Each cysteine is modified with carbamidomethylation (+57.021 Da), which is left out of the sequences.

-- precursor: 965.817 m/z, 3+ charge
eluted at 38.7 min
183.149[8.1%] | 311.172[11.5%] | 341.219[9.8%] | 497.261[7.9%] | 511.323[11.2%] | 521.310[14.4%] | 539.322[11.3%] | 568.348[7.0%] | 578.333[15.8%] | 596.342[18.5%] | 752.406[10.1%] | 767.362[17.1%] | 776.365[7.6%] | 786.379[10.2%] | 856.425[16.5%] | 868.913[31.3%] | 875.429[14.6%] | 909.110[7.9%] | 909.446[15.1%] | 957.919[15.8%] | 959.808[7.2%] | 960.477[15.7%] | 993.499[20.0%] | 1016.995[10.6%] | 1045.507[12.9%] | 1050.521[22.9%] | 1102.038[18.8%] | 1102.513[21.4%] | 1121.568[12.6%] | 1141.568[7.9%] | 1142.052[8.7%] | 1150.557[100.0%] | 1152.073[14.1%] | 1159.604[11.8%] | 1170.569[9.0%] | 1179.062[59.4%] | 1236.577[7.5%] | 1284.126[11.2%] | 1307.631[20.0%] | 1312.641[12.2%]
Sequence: GLTGPIGPP[Oxidation]GP[Oxidation]AGAP[Oxidation]GDKGEAGPSGPPGPTGAR (confidence 0.35); else something else (confidence 0.65)
Identified fragments:
311.172 → b(4)-H2O
497.261 → y(11)++
511.323 → a(6)
521.310 → b(6)-H2O
539.322 → b(6)
568.348 → a(7)
578.333 → b(7)-H2O
596.342 → b(7)
752.406 → y(8)
767.362 → y(17)-NH3++
786.379 → b(18)-NH3++
875.429 → y(30)+++
909.110 → y(31)+++
909.446 → y(31)+++ isotope
959.808 → p-H2O+++
960.477 → y(22)++
993.499 → y(11)
1016.995 → y(23)++
1045.507 → y(24)++
1050.521 → y(12)
1102.038 → y(25)++
1121.568 → y(13)
1142.052 → y(26)-NH3++
1150.557 → y(26)++
1170.569 → y(27)-NH3++
1179.062 → y(27)++
1284.126 → y(29)++
1307.631 → y(15)
1312.641 → y(30)++

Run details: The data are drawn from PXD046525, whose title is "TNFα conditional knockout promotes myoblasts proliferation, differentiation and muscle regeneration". Sample origin: Mus musculus. For digestion, trypsin was used. The fragmentation method was HCD, and the measurements were made on Orbitrap Exploris 480.